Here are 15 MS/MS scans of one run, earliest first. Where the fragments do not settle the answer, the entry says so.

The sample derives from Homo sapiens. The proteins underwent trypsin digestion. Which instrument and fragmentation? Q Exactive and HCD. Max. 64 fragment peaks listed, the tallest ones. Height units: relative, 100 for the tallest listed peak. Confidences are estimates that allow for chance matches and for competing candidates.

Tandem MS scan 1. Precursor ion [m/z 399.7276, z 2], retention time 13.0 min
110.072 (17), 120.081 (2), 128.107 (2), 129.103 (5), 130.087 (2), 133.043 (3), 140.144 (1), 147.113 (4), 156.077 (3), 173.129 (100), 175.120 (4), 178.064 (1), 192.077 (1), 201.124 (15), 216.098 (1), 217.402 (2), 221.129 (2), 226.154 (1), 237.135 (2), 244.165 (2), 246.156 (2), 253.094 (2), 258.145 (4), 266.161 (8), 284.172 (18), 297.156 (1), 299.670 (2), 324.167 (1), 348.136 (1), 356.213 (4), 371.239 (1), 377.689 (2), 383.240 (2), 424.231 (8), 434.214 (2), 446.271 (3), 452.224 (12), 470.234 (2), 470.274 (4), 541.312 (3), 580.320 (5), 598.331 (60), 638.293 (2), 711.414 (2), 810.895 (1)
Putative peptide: SLGASVHK, confident, 99%
Explained peaks:
  147.113 y1
  284.172 y2
  383.240 y3
  470.274 y4
  541.312 y5
  598.331 y6
  299.670 y6++
  711.414 y7
  356.213 y7++
  201.124 b2
  258.145 b3
  129.103 y1-H2O
  130.087 y1-NH3
  266.161 y2-H2O
  580.320 y6-H2O
  173.129 a2
  216.098 int. GAS
  237.135 int. VH
  324.167 int. SVH
  110.072 imm(H)

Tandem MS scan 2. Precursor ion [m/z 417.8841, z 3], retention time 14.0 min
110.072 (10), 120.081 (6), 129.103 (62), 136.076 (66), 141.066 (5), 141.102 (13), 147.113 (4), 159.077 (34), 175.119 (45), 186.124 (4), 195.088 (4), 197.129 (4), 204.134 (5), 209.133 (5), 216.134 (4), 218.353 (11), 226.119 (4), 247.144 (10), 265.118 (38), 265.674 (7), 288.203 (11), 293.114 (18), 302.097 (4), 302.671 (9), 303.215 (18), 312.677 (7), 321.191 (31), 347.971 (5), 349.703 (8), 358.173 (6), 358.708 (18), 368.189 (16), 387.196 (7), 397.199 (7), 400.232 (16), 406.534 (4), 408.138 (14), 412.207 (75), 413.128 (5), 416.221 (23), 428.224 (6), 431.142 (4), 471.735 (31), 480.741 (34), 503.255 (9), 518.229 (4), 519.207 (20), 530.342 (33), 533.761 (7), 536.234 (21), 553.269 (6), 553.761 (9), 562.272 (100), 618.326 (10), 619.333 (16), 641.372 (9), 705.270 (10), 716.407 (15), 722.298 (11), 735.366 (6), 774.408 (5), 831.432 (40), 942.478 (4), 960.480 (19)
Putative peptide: KYEDE[Carbamidomethyl]INKR, probable, 90%
Explained peaks:
  175.119 y1
  303.215 y2
  209.133 y3++
  530.342 y4
  265.674 y4++
  716.407 y5
  358.708 y5++
  831.432 y6
  416.221 y6++
  960.480 y7
  480.741 y7++
  562.272 y8++
  536.234 b4
  722.298 b5
  400.232 y3-NH3
  349.703 y5-H2O++
  471.735 y7-H2O++
  553.269 y8-H2O++
  553.761 y8-NH3++
  518.229 b4-H2O
  519.207 b4-NH3
  705.270 b5-NH3
  412.207 precursor-NH3+++
  265.118 int. YE-CO
  293.114 int. YE
  302.097 int. DE[Carbamidomethyl]
  408.138 int. YED
  413.128 int. EDE[Carbamidomethyl]-H2O
  431.142 int. EDE[Carbamidomethyl]
  136.076 imm(Y)

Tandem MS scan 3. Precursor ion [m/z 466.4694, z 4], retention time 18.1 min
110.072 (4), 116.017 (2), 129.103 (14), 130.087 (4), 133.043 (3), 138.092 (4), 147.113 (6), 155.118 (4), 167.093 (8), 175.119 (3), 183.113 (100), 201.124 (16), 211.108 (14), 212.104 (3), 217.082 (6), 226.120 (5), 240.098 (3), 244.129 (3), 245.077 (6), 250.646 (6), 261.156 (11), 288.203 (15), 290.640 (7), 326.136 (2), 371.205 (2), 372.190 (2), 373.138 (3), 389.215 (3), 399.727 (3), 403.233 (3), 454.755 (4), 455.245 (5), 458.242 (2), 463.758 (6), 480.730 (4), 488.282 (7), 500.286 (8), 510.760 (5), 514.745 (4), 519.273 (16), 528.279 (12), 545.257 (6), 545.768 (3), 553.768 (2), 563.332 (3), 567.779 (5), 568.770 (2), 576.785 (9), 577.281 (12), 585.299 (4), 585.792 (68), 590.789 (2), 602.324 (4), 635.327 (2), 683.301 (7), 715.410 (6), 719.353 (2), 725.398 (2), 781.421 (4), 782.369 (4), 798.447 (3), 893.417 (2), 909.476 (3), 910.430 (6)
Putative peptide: [Carbamidomethyl]-HPSKPDPSGEC[Carbamidomethyl]NPDLR, unlikely, 20%; else H[Carbamidomethyl]PSKPDPSGEC[Carbamidomethyl]NPDLR, unlikely, 5%; else HPSK[Carbamidomethyl]PDPSGEC[Carbamidomethyl]NPDLR, unlikely, 5%
Localization is not certain.
Explained peaks under the best match:
  175.119 y1
  288.203 y2
  403.233 y3
  500.286 y4
  250.646 y4++
  719.353 b6
  480.730 b9++
  545.257 b10++
  167.093 a1
  110.072 imm(H)
  133.043 imm(C(cam))

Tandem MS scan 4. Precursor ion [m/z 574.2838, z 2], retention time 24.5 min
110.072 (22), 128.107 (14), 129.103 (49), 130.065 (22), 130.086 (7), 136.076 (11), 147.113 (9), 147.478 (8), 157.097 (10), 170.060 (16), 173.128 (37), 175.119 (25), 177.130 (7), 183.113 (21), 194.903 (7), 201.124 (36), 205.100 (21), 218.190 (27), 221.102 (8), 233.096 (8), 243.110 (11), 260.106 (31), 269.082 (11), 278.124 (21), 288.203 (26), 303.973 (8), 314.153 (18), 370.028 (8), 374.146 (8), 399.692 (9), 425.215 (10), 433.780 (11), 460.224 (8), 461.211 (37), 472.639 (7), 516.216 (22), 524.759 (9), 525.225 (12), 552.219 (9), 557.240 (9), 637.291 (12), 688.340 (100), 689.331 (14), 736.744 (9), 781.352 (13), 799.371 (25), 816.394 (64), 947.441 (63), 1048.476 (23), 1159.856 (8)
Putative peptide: VTMQNLND[Carbamidomethyl]R, likely, 75%
Explained peaks:
  175.119 y1
  461.211 y3
  688.340 y5
  816.394 y6
  947.441 y7
  1048.476 y8
  201.124 b2
  460.224 b4
  799.371 y6-NH3
  399.692 y6-H2O++
  183.113 b2-H2O
  314.153 b3-H2O
  557.240 b5-NH3
  173.128 a2
  205.100 int. TM-CO
  233.096 int. TM
  243.110 int. QN
  260.106 int. MQ

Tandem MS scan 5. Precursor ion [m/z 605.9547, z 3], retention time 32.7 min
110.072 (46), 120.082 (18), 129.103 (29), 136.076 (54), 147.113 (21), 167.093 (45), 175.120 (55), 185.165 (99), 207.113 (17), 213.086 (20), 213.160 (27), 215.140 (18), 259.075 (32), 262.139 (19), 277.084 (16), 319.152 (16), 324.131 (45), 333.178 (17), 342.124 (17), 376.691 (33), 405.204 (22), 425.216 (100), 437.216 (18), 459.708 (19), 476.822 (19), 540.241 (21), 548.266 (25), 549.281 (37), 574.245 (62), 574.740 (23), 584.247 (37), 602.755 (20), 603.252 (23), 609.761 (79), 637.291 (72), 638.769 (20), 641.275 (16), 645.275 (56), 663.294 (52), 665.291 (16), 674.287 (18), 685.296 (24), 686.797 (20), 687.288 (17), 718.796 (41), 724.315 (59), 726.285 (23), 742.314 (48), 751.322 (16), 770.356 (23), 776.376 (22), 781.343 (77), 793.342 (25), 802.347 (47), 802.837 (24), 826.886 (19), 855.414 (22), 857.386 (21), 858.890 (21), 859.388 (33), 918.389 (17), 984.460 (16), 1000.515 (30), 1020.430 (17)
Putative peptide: VIEH[Carbamidomethyl]IM[Oxidation]EDLDTNADK, possible, 40%; else VIE[Carbamidomethyl]HIM[Oxidation]EDLDTNADK, unlikely, 20%; else VIEHIM[Oxidation]ED[Carbamidomethyl]LDTNADK, unlikely, 5%; else VIEHIM[Oxidation]E[Carbamidomethyl]DLDTNADK, unlikely, 5%
Localization is not certain.
Explained peaks under the best match:
  147.113 y1
  262.139 y2
  333.178 y3
  167.093 y3++
  548.266 y5
  663.294 y6
  776.376 y7
  584.247 y10++
  802.347 y13++
  858.890 y14++
  213.160 b2
  129.103 y1-H2O
  645.275 y6-H2O
  793.342 y13-H2O++
  826.886 y14-CH4SO++
  185.165 a2
  437.216 int. IEH[Carbamidomethyl]
  110.072 imm(H)
  859.388 y14++ 13C

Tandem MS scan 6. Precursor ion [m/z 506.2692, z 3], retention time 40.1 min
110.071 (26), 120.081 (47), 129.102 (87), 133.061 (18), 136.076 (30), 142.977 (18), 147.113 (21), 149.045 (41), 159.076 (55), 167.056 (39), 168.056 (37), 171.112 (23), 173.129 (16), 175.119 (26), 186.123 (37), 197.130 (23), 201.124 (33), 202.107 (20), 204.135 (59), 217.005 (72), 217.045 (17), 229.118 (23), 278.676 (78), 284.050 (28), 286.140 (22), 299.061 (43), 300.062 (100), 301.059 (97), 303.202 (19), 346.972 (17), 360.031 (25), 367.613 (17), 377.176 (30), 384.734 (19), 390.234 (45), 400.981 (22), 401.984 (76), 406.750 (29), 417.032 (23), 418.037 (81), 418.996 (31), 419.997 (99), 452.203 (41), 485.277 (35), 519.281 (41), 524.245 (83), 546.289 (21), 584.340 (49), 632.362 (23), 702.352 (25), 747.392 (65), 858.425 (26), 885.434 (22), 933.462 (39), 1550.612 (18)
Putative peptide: LGKDAVE[Carbamidomethyl]DLESVGK, likely, 70%
Explained peaks:
  147.113 y1
  204.135 y2
  303.202 y3
  390.234 y4
  519.281 y5
  632.362 y6
  747.392 y7
  933.462 y8
  702.352 y13++
  171.112 b2
  485.277 b5
  584.340 b6
  885.434 b8
  129.102 y1-H2O
  186.123 y2-H2O
  286.140 int. DAV

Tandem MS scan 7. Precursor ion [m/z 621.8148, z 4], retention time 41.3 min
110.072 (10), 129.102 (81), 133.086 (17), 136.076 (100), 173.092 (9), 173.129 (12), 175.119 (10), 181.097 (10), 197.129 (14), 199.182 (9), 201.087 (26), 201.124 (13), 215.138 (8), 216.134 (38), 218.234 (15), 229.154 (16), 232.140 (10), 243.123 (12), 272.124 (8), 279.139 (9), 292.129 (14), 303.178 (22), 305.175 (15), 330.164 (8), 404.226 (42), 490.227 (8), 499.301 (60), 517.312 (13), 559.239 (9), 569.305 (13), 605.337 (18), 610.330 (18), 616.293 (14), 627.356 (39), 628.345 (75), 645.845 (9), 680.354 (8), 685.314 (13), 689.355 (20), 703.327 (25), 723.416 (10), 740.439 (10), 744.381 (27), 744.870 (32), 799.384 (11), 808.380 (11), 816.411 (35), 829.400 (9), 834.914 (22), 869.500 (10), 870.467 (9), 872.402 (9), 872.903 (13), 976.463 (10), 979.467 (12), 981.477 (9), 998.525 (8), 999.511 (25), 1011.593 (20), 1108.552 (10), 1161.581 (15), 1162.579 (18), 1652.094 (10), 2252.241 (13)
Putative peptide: SKAEAESLYQSKYEELQ[Ammonia-loss]ITAGR, likely, 75%
Explained peaks:
  175.119 y1
  232.140 y2
  303.178 y3
  404.226 y4
  517.312 y5
  628.345 y6
  870.467 y8
  999.511 y9
  1162.579 y10
  645.845 y11++
  689.355 y12++
  834.914 y14++
  216.134 b2
  616.293 b6
  703.327 b7
  816.411 b8
  979.467 b9
  872.402 b15++
  499.301 y5-H2O
  610.330 y6-H2O
  723.416 y7-H2O
  680.354 y12-H2O++
  744.381 y13-H2O++
  744.870 y13-NH3++
  685.314 b7-H2O
  799.384 b8-NH3
  173.092 int. TA
  173.129 int. SL-CO
  197.129 int. IT-H2O
  201.087 int. AE
  201.124 int. SL
  215.138 int. IT
  272.124 int. AEA
  292.129 int. YQ
  330.164 int. ESL
  136.076 imm(Y)
  872.903 b15++ 13C

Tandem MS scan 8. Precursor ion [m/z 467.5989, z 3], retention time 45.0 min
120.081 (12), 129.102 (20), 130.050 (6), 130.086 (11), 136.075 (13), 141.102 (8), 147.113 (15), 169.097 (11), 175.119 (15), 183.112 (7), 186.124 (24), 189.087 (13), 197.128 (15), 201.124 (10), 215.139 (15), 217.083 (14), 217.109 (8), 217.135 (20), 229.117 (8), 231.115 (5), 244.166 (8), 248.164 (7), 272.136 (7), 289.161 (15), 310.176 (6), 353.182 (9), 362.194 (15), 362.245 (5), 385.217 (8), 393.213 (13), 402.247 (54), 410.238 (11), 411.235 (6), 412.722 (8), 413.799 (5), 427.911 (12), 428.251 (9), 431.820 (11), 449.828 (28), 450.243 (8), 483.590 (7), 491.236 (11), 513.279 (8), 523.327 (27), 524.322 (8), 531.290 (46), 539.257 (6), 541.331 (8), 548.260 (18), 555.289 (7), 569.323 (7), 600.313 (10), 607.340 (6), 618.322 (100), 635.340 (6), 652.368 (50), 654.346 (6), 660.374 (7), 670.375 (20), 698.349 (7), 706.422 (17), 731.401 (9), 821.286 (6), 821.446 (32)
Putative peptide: [Carbamidomethyl]-EIKIEISELNR, possible, 45%; else EIK[Carbamidomethyl]IEISELNR, unlikely, 20%; else E[Carbamidomethyl]IKIEISELNR, unlikely, 10%
Localization is not certain.
Explained peaks under the best match:
  175.119 y1
  289.161 y2
  402.247 y3
  531.290 y4
  618.322 y5
  731.401 y6
  428.251 b3
  541.331 b4
  670.375 b5
  272.136 y2-NH3
  385.217 y3-NH3
  513.279 y4-H2O
  600.313 y5-H2O
  410.238 b3-H2O
  523.327 b4-H2O
  652.368 b5-H2O
  183.112 int. IS-H2O
  189.087 int. SE-CO
  201.124 int. IS
  217.083 int. SE

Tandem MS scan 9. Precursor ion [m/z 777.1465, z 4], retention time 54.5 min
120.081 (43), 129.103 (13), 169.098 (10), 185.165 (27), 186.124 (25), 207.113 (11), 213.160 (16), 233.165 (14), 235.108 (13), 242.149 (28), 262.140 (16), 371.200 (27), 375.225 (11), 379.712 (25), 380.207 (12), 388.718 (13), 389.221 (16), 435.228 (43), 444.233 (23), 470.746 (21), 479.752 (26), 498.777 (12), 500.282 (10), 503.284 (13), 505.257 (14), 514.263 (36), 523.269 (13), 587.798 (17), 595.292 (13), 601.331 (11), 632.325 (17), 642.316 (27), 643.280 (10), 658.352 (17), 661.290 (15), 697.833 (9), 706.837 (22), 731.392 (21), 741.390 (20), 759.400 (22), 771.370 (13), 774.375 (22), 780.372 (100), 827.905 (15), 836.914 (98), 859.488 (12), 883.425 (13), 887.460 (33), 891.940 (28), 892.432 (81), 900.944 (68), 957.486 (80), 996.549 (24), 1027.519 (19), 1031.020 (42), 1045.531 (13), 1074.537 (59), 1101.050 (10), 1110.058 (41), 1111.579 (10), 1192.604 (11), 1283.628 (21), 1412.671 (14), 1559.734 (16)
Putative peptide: GVK[Carbamidomethyl]GTTGTQASFLQLFEGDDHKVEQLDK, possible, 40%; else [Carbamidomethyl]-GVKGTTGTQASFLQLFEGDDHKVEQLDK, unlikely, 25%
Localization is not certain.
Explained peaks under the best match:
  262.140 y2
  375.225 y3
  503.284 y4
  632.325 y5
  731.392 y6
  859.488 y7
  996.549 y8
  498.777 y8++
  1111.579 y9
  371.200 y9+++
  1283.628 y11
  642.316 y11++
  1412.671 y12
  706.837 y12++
  1559.734 y13
  780.372 y13++
  836.914 y14++
  900.944 y15++
  957.486 y16++
  1031.020 y17++
  1074.537 y18++
  1110.058 y19++
  500.282 b5
  601.331 b6
  658.352 b7
  759.400 b8
  380.207 b8++
  887.460 b9
  444.233 b9++
  479.752 b10++
  1045.531 b11
  523.269 b11++
  1192.604 b12
  697.833 y12-H2O++
  771.370 y13-H2O++
  827.905 y14-H2O++
  891.940 y15-H2O++
  892.432 y15-NH3++
  1101.050 y19-H2O++
  741.390 b8-H2O
  435.228 b9-H2O++
  470.746 b10-H2O++
  1027.519 b11-H2O
  514.263 b11-H2O++
  587.798 b12-H2O++
  129.103 a2
  207.113 int. SF-CO
  235.108 int. SF
  242.149 int. LQ
  389.221 int. FLQ
  120.081 imm(F)

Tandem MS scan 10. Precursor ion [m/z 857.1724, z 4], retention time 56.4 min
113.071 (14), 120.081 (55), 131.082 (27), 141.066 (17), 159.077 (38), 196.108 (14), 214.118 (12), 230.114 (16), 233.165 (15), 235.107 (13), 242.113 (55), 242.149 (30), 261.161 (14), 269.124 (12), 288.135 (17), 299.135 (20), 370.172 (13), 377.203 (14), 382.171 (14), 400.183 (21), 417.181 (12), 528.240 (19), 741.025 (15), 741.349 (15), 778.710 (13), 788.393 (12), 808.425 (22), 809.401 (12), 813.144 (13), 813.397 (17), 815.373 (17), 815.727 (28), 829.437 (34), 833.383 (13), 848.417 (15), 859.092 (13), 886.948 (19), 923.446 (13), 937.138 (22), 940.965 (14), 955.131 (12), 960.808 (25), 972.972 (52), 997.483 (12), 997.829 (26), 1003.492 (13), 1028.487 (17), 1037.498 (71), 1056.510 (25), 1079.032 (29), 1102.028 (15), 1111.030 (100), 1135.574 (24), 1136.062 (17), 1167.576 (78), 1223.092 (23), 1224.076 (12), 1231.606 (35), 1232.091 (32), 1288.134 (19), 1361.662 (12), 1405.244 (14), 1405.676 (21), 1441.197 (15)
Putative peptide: GTTGTQASFLQLFEGDDHKVEQLDK[Carbamidomethyl]M[Oxidation]VTEK, possible, 60%
Explained peaks:
  377.203 y3
  808.425 y6
  923.446 y7
  829.437 y13++
  886.948 y14++
  972.972 y16++
  1037.498 y17++
  1111.030 y18++
  741.025 y18+++
  1167.576 y19++
  778.710 y19+++
  1231.606 y20++
  1288.134 y21++
  859.092 y21+++
  1361.662 y22++
  937.138 y23+++
  960.808 y24+++
  1003.492 y25+++
  159.077 b2
  1028.487 y17-H2O++
  1079.032 y18-CH4SO++
  1102.028 y18-H2O++
  1135.574 y19-CH4SO++
  1223.092 y20-NH3++
  141.066 b2-H2O
  242.113 b3-H2O
  299.135 b4-H2O
  400.183 b5-H2O
  528.240 b6-H2O
  833.383 b9-H2O
  131.082 a2
  230.114 int. TQ
  233.165 int. FL-CO
  235.107 int. SF
  242.149 int. LQ
  261.161 int. FL
  120.081 imm(F)

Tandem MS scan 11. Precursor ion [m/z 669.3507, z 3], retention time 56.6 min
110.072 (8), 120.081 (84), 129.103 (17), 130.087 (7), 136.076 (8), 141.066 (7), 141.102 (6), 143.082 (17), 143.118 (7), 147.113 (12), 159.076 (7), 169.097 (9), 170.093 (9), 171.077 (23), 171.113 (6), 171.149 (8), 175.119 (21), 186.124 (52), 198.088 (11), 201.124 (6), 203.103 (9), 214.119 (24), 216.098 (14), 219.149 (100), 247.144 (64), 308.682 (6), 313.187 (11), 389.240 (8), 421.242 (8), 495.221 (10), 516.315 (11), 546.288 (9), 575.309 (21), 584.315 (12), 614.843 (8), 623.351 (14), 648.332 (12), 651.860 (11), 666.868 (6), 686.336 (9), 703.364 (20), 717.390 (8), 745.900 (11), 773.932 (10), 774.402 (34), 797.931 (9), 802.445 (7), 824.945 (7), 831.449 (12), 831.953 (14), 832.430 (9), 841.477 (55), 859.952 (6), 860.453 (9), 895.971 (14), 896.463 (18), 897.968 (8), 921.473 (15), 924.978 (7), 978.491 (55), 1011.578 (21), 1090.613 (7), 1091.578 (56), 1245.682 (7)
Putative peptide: [Carbamidomethyl]-GTEDITSPHGIPLDLLDR, possible, 55%
Explained peaks:
  175.119 y1
  516.315 y4
  841.477 y7
  421.242 y7++
  1011.578 y9
  1245.682 y11
  623.351 y11++
  666.868 y12++
  717.390 y13++
  773.932 y14++
  831.449 y15++
  895.971 y16++
  216.098 b2
  614.843 y11-NH3++
  198.088 b2-H2O
  110.072 imm(H)
  831.953 y15++ 13C

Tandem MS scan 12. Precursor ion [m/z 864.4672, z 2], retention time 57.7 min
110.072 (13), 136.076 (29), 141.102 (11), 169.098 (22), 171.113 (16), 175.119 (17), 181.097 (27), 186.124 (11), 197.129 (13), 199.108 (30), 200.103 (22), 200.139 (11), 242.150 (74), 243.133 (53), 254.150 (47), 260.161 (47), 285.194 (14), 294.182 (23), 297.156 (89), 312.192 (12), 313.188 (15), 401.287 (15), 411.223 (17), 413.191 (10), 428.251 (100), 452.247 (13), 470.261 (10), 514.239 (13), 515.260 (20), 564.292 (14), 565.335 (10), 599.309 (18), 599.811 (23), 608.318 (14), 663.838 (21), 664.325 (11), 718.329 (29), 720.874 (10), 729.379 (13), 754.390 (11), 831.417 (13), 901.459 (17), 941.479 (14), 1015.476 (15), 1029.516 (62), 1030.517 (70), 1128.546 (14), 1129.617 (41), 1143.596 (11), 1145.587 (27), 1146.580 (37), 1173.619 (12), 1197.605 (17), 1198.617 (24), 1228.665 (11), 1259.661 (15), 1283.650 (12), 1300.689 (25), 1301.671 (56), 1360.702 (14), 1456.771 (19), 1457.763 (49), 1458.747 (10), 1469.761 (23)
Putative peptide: ASLPTLGFTHFQPAQL, probable, 90%
Explained peaks:
  260.161 y2
  428.251 y4
  941.479 y8
  1145.587 y10
  1456.771 y13
  470.261 b5
  1300.689 b12
  242.150 y2-H2O
  243.133 y2-NH3
  313.188 y3-H2O
  411.223 y4-NH3
  1128.546 y10-NH3
  564.292 y10-H2O++
  254.150 b3-H2O
  452.247 b5-H2O
  565.335 b6-H2O
  1283.650 b12-NH3
  294.182 int. LPT-H2O
  297.156 int. QPA
  312.192 int. LPT
  413.191 int. HFQ
  514.239 int. THFQ
  110.072 imm(H)

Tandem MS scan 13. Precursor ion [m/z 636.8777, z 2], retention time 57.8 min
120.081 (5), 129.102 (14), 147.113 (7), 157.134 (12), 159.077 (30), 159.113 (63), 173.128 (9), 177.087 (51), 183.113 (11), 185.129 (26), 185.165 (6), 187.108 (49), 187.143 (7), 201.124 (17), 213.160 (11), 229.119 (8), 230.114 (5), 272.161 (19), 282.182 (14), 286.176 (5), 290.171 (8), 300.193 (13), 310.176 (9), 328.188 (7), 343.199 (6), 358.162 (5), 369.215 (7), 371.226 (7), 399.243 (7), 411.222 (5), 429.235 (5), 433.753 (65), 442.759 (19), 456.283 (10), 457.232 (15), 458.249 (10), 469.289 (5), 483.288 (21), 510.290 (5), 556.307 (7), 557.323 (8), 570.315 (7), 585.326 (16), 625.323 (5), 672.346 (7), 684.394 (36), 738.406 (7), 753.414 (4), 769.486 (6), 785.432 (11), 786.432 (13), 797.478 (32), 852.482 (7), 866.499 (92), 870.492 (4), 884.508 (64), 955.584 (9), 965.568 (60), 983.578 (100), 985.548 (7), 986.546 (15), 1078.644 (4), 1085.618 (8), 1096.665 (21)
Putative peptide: KVDIEVLSVLAS, confident, 99%
Explained peaks:
  177.087 y2
  290.171 y3
  343.199 b3
  456.283 b4
  585.326 b5
  684.394 b6
  797.478 b7
  399.243 b7++
  884.508 b8
  442.759 b8++
  983.578 b9
  1096.665 b10
  159.077 y2-H2O
  272.161 y3-H2O
  371.226 y4-H2O
  866.499 b8-H2O
  433.753 b8-H2O++
  965.568 b9-H2O
  483.288 b9-H2O++
  1078.644 b10-H2O
  769.486 a7
  955.584 a9
  157.134 int. LA-CO
  159.113 int. SV-CO
  173.128 int. LS-CO
  183.113 int. LS-H2O
  185.129 int. LA
  185.165 int. VL-CO
  187.108 int. SV
  201.124 int. LS
  213.160 int. VL
  229.119 int. DI
  282.182 int. VLS-H2O
  300.193 int. VLS
  328.188 int. VDI
  358.162 int. DIE
  429.235 int. EVLS
  457.232 int. VDIE

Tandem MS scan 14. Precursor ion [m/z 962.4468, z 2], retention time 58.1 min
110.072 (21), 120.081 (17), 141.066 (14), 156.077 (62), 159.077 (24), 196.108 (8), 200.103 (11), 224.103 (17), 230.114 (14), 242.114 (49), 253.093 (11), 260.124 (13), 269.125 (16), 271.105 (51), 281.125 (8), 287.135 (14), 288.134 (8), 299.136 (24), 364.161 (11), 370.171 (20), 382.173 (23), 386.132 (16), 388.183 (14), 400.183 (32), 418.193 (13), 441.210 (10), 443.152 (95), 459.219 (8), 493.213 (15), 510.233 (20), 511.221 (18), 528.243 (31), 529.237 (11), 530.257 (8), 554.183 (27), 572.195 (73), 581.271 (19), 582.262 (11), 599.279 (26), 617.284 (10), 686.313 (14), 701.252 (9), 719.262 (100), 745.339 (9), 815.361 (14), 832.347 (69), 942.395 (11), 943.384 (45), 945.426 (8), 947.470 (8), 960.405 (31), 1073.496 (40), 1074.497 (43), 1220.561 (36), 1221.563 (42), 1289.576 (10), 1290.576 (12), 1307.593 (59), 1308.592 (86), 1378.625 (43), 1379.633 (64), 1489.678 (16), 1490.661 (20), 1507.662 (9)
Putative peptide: GTTGTQASFLQLFEGDDH, confident, 99%
Explained peaks:
  156.077 y1
  271.105 y2
  386.132 y3
  443.152 y4
  572.195 y5
  719.262 y6
  832.347 y7
  960.405 y8
  1073.496 y9
  1220.561 y10
  1307.593 y11
  1378.625 y12
  159.077 b2
  260.124 b3
  418.193 b5
  617.284 b7
  253.093 y2-H2O
  554.183 y5-H2O
  701.252 y6-H2O
  942.395 y8-H2O
  943.384 y8-NH3
  1289.576 y11-H2O
  1290.576 y11-NH3
  745.339 y13-NH3++
  141.066 b2-H2O
  242.114 b3-H2O
  299.136 b4-H2O
  400.183 b5-H2O
  528.243 b6-H2O
  599.279 b7-H2O
  686.313 b8-H2O
  200.103 int. QA
  230.114 int. TQ
  269.125 int. GTQ-H2O
  287.135 int. GTQ
  388.183 int. TGTQ
  110.072 imm(H)
  120.081 imm(F)
  1074.497 y9 13C
  1221.563 y10 13C
  1308.592 y11 13C
  1379.633 y12 13C

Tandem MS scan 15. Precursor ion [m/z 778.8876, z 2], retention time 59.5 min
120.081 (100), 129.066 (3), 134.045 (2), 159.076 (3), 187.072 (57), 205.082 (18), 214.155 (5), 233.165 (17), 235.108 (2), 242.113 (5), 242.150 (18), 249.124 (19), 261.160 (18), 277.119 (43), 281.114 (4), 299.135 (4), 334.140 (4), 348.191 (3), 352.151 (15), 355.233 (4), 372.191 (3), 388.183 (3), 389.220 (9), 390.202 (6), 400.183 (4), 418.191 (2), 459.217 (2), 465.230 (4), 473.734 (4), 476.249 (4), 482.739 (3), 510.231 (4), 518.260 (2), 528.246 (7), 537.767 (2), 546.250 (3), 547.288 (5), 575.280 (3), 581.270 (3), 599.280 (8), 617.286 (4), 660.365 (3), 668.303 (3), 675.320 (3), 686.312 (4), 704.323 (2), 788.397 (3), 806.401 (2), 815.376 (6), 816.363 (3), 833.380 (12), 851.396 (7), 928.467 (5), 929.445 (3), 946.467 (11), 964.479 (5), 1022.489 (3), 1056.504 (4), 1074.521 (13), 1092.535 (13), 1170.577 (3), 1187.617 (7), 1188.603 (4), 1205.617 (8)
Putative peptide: GTTGTQASFLQLFEG, confident, 99%
Explained peaks:
  205.082 y2
  352.151 y3
  465.230 y4
  159.076 b2
  418.191 b5
  546.250 b6
  617.286 b7
  704.323 b8
  851.396 b9
  964.479 b10
  1092.535 b11
  1205.617 b12
  187.072 y2-H2O
  334.140 y3-H2O
  575.280 y5-H2O
  242.113 b3-H2O
  299.135 b4-H2O
  400.183 b5-H2O
  528.246 b6-H2O
  599.280 b7-H2O
  686.312 b8-H2O
  833.380 b9-H2O
  946.467 b10-H2O
  1074.521 b11-H2O
  1187.617 b12-H2O
  1188.603 b12-NH3
  390.202 a5
  518.260 a6
  214.155 int. LQ-CO
  233.165 int. FL-CO
  235.108 int. SF
  242.150 int. LQ
  249.124 int. FE-CO
  261.160 int. FL
  277.119 int. FE
  348.191 int. SFL
  355.233 int. LQL
  388.183 int. TGTQ
  389.220 int. FLQ
  476.249 int. SFLQ
  120.081 imm(F)